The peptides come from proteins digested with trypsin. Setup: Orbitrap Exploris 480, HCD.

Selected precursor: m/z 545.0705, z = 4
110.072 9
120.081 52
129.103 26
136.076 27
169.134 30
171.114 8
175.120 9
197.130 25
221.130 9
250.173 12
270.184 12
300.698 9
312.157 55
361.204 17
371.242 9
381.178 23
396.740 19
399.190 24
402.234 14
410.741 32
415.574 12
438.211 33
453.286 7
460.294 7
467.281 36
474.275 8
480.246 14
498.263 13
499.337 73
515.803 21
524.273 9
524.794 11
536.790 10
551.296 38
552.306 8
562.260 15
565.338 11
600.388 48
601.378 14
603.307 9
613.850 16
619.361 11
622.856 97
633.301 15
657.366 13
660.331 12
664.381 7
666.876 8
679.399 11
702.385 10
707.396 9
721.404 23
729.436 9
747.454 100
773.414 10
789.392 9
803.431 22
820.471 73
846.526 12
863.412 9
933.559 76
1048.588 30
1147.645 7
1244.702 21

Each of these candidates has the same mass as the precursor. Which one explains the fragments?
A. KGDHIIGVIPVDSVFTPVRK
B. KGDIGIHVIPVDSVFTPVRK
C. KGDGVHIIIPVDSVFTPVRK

Answer: A
Compare the matched b and y ions: 24 for A, 21 for B and 20 for C.

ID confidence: very high
Assignments: H immonium = 110.072 | F immonium = 120.081 | y1-H2O+ = 129.103 | internal PV-CO = 169.134 | internal IG = 171.114 | internal PV = 197.130 | y4++ = 250.173 | internal IGV = 270.184 | y5++ = 300.698 | internal PVD = 312.157 | b7++ = 361.204 | internal PVDS = 399.190 | b8++ = 410.741 | b12+++ = 415.574 | b4+ = 438.211 | b9++ = 467.281 | y4+ = 499.337 | b10++ = 515.803 | y9++ = 524.794 | b5+ = 551.296 | b11++ = 565.338 | y5+ = 600.388 | b12-H2O++ = 613.850 | b12++ = 622.856 | b13-H2O++ = 657.366 | b6+ = 664.381 | y12++ = 679.399 | b14-NH3++ = 707.396 | b7+ = 721.404 | y6-H2O+ = 729.436 | y6+ = 747.454 | b8+ = 820.471 | y7+ = 846.526 | b9+ = 933.559 | y9+ = 1048.588 | y10+ = 1147.645 | b12+ = 1244.702